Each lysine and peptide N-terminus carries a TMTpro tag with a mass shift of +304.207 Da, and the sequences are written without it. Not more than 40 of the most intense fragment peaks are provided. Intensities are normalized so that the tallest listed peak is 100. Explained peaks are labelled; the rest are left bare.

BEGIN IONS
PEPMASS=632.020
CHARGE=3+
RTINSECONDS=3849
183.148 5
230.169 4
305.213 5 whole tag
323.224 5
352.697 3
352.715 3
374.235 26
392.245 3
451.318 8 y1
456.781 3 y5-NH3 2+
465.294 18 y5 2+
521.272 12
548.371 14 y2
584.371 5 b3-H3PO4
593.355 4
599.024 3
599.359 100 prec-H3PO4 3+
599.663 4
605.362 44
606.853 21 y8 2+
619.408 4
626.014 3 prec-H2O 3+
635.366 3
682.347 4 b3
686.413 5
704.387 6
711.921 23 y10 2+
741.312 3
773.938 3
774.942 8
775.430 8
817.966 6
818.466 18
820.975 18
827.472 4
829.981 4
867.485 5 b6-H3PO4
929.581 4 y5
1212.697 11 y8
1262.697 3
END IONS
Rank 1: S(ph)PLPGEPQRPK
Confidence in the match: almost certain, 98%
Mods: phosphorylation on S1 | Chemical formula: C69[13C]14H139N18[15N]4O25P | Monoisotopic mass: 1893.0370 Da | Matched intensity: 52% | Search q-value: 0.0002 | Measured neutral mass: 1893.038 Da | Stretches of unproven order: P2-L3, P4-E6, P7-R9

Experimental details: Sample conditions: fraction: 1. The proteins were cleaved with trypsin. The spectra were recorded with HCD fragmentation.